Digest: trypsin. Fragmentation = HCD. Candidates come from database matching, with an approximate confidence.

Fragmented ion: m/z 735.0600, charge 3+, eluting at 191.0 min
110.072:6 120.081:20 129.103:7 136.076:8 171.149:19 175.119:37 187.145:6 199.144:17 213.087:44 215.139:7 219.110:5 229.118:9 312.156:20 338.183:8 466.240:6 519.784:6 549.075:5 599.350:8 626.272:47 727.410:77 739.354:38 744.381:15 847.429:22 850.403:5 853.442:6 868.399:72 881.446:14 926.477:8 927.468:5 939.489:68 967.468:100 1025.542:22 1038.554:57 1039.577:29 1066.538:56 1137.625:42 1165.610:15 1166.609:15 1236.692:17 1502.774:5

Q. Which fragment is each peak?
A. 136.076 -> imm. Y, 171.149 -> int. VV-CO, 175.119 -> y1, 187.145 -> a2, 199.144 -> int. VV, 213.087 -> int. PD, 215.139 -> b2, 229.118 -> int. EV, 312.156 -> int. PDV, 338.183 -> y2, 466.240 -> y3, 519.784 -> b9^2+, 599.350 -> b5, 626.272 -> y4, 727.410 -> b6, 739.354 -> y5, 868.399 -> y6, 939.489 -> b8, 967.468 -> y7, 1038.554 -> b9, 1066.538 -> y8, 1137.625 -> b10, 1165.610 -> y9, 1166.609 -> y9 13C, 1236.692 -> b11

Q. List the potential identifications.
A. TIREVQPDVVVVELC[Carbamidomethyl]QYR, firm, 99%

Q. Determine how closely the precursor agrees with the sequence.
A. Theoretical m/z 735.0562; mass error +5.2 ppm.

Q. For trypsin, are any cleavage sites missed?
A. The enzyme failed to cut after R3, giving a count of 1.

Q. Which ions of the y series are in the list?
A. y1, y2, y3, y4, y5, y6, y7, y8 and y9.